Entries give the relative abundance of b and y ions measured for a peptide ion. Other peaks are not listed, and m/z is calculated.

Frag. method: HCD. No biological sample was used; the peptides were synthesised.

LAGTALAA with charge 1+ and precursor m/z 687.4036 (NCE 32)
161.092: 10 = y2
185.128: 44 = b2
242.150: 10 = b3
274.176: 5 = y3
343.198: 36 = b4
345.213: 3 = y4
414.235: 100 = b5
527.319: 22 = b6
598.356: 11 = b7

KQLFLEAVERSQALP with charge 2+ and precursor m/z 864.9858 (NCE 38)
116.071: 80 = y1
229.155: 10 = y2
257.161: 62 = b2
370.245: 51 = b3
517.313: 23 = b4
630.397: 8 = b5
671.383: 41 = y6
715.394: 21 = b12²⁺
736.909: 10 = y13²⁺
750.912: 23 = b13²⁺
800.426: 31 = y7
899.495: 31 = y8
970.532: 100 = y9
1099.574: 90 = y10
1212.658: 77 = y11
1359.727: 51 = y12
1472.811: 41 = y13

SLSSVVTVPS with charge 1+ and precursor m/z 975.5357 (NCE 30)
201.123: 47 = b2
203.103: 58 = y2
288.155: 26 = b3
474.256: 100 = b5
573.324: 37 = b6
674.372: 32 = b7

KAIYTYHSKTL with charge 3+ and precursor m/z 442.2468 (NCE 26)
132.102: 50 = y1
200.139: 14 = b2
233.150: 53 = y2
293.171: 70 = y5²⁺
313.223: 14 = b3
361.245: 14 = y3
374.703: 16 = y6²⁺
425.227: 23 = y7²⁺
439.232: 16 = b7²⁺
448.277: 67 = y4
476.287: 17 = b4
482.748: 6 = b8²⁺
506.759: 86 = y8²⁺
546.795: 27 = b9²⁺
563.301: 69 = y9²⁺
577.334: 27 = b5
585.336: 67 = y5
597.319: 27 = b10²⁺
598.819: 100 = y10²⁺
740.398: 19 = b6
748.399: 19 = y6
849.446: 30 = y7
877.457: 3 = b7
964.489: 14 = b8
1012.510: 48 = y8

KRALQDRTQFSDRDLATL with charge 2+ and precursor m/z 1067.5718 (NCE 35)
233.150: 3 = y2
285.203: 9 = b2
469.325: 3 = b4
597.383: 11 = b5
666.363: 2 = b11²⁺
688.399: 81 = y6
711.870: 3 = y12²⁺
712.410: 100 = b6
723.876: 19 = b12²⁺
769.384: 2 = y13²⁺
801.927: 19 = b13²⁺
803.426: 3 = y7
833.413: 7 = y14²⁺
859.440: 8 = b14²⁺
868.511: 5 = b7
889.955: 3 = y15²⁺
890.458: 5 = y8
925.474: 5 = y16²⁺
951.501: 3 = b16²⁺
1002.024: 21 = b17²⁺
1003.524: 11 = y17²⁺
1165.585: 2 = y10
1266.632: 4 = y11
1331.718: 2 = b11
1422.734: 4 = y12
1446.745: 4 = b12

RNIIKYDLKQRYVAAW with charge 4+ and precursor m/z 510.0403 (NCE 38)
205.097: 100 = y1
271.151: 15 = b2
276.134: 22 = y2
384.235: 39 = b3
394.742: 20 = b6²⁺
452.256: 30 = b7²⁺
476.953: 19 = b11³⁺
497.319: 37 = b4
508.798: 3 = b8²⁺
511.283: 1 = y8²⁺
531.307: 12 = b12³⁺
564.330: 19 = b13³⁺
572.846: 3 = b9²⁺
588.009: 15 = b14³⁺
611.688: 5 = b15³⁺
625.414: 20 = b5
714.925: 3 = b11²⁺
788.478: 5 = b6
796.457: 4 = b12²⁺
845.991: 6 = b13²⁺
881.510: 8 = b14²⁺
893.463: 2 = y7
903.505: 19 = b7
1016.589: 2 = b8

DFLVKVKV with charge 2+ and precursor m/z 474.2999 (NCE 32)
118.086: 15 = y1
246.181: 46 = y2
263.103: 100 = b2
286.710: 2 = y5²⁺
343.252: 22 = y6²⁺
345.250: 27 = y3
376.187: 39 = b3
415.760: 2 = b7²⁺
416.786: 14 = y7²⁺
473.345: 54 = y4
475.255: 11 = b4
572.413: 68 = y5
603.350: 3 = b5
685.497: 57 = y6
702.419: 13 = b6
830.513: 2 = b7

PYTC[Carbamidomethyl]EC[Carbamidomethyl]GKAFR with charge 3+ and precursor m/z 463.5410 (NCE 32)
175.119: 15 = y1
261.123: 13 = b2
289.674: 3 = y5²⁺
322.187: 12 = y2
362.171: 4 = b3
369.689: 14 = y6²⁺
393.224: 39 = y3
434.211: 6 = y7²⁺
514.226: 69 = y8²⁺
521.319: 10 = y4
522.202: 4 = b4
534.218: 1 = b9²⁺
564.750: 100 = y9²⁺
578.341: 41 = y5
646.282: 55 = y10²⁺
651.244: 3 = b5
738.372: 49 = y6
867.414: 47 = y7
1027.445: 32 = y8
1128.492: 6 = y9

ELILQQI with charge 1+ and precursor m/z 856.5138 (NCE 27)
243.134: 72 = b2
260.160: 46 = y2
356.218: 100 = b3
388.219: 15 = y3
469.302: 35 = b4
501.303: 26 = y4
597.361: 25 = b5
614.387: 22 = y5
725.419: 30 = b6

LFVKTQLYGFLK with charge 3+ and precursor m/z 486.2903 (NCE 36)
147.113: 60 = y1
260.197: 51 = y2
261.160: 32 = b2
314.179: 3 = y5²⁺
360.228: 5 = b3
407.265: 20 = y3
464.287: 71 = y4
485.274: 1 = y8²⁺
488.323: 3 = b4
549.321: 45 = y9²⁺
589.371: 3 = b5
598.856: 7 = y10²⁺
627.350: 68 = y5
672.390: 4 = y11²⁺
717.429: 10 = b6
740.434: 40 = y6
830.513: 1 = b7
868.493: 24 = y7
969.540: 100 = y8
1097.635: 30 = y9

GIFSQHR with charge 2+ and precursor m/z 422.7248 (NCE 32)
171.113: 11 = b2
175.119: 41 = y1
264.138: 7 = y4²⁺
312.178: 12 = y2
318.181: 2 = b3
335.669: 1 = b6²⁺
337.672: 20 = y5²⁺
440.236: 14 = y3
527.268: 73 = y4
533.272: 35 = b5
670.331: 2 = b6
674.337: 100 = y5

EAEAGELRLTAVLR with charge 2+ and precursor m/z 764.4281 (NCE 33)
175.119: 76 = y1
201.087: 22 = b2
288.203: 11 = y2
330.130: 16 = b3
387.271: 4 = y3
401.167: 2 = b4
414.774: 4 = y7²⁺
458.188: 2 = b5
458.309: 8 = y4
471.316: 56 = y8²⁺
535.777: 2 = b10²⁺
559.356: 13 = y5
564.348: 5 = y10²⁺
571.296: 4 = b11²⁺
587.231: 4 = b6
599.867: 100 = y11²⁺
620.830: 1 = b12²⁺
664.388: 7 = y12²⁺
672.440: 22 = y6
699.907: 57 = y13²⁺
856.416: 7 = b8
969.500: 3 = b9
1070.548: 4 = b10
1127.690: 1 = y10
1141.585: 11 = b11
1240.653: 20 = b12
1353.737: 28 = b13

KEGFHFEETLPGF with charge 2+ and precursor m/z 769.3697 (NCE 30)
166.086: 3 = y1
223.108: 5 = y2
320.160: 100 = y3
433.245: 3 = y4
502.727: 2 = b8²⁺
553.251: 6 = b9²⁺
599.294: 5 = b5
609.793: 4 = b10²⁺
658.320: 2 = b11²⁺
746.362: 4 = b6
875.405: 3 = b7
1004.447: 4 = b8
1105.495: 8 = b9
1218.579: 38 = b10

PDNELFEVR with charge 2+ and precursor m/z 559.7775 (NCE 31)
175.119: 19 = y1
213.087: 44 = b2
274.187: 42 = y2
327.130: 24 = b3
403.230: 19 = y3
456.173: 27 = b4
550.298: 63 = y4
569.257: 7 = b5
663.382: 57 = y5
792.425: 28 = y6
845.368: 2 = b7
906.468: 82 = y7
1021.495: 100 = y8